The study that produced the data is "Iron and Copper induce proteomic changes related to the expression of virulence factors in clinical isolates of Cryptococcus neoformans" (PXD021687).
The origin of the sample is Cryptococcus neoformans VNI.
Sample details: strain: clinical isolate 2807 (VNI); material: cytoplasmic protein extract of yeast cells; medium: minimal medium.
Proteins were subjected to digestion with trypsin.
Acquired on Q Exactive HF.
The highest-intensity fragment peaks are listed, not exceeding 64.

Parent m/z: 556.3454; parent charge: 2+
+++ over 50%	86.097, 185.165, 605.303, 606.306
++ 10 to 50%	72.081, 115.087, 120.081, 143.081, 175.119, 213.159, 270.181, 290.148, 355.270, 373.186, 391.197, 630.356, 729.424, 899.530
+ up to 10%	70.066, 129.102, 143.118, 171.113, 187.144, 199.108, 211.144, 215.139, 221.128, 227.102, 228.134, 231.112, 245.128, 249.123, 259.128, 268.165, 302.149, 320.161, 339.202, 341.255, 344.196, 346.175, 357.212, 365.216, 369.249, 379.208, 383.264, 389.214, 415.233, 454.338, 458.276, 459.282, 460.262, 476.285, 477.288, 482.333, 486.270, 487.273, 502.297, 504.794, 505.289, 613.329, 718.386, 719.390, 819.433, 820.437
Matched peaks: {"175.119": "y1+ +R", "290.148": "y2+ +D", "389.214": "y3+ +V", "502.297": "y4+ +L", "630.356": "y5+ +Q", "729.424": "y6+ +V", "365.216": "y6++", "899.530": "y8+ +GI", "213.159": "b2+ +LV", "270.181": "b3+ +G", "383.264": "b4+ +I", "482.333": "b5+ +V", "613.329": "y5-NH3+", "185.165": "a2+", "355.270": "a4+", "454.338": "a5+", "143.118": "int GI-CO", "171.113": "int GI", "228.134": "int VQ", "369.249": "int VGIV", "72.081": "Imm-V", "86.097": "Imm-L/I"}
Likeliest peptide: LVGIVQLVDR - very strong, 99%
Modified residues: none
Chemical formula: C50H90N14O14
Theoretical neutral mass: 1110.6761 Da
Precursor error: +0.1 ppm
Backbone bonds with an ion: 8 of 9
Taxon: Cryptococcus neoformans
Observed mass: 1110.676 Da
Looks chimeric with: AAFTIPEFGR [z=2] - b2+ 143.081, y3+ 379.208, b4+ 391.197, y5+ 605.303, y6+ 718.386, y7+ 819.433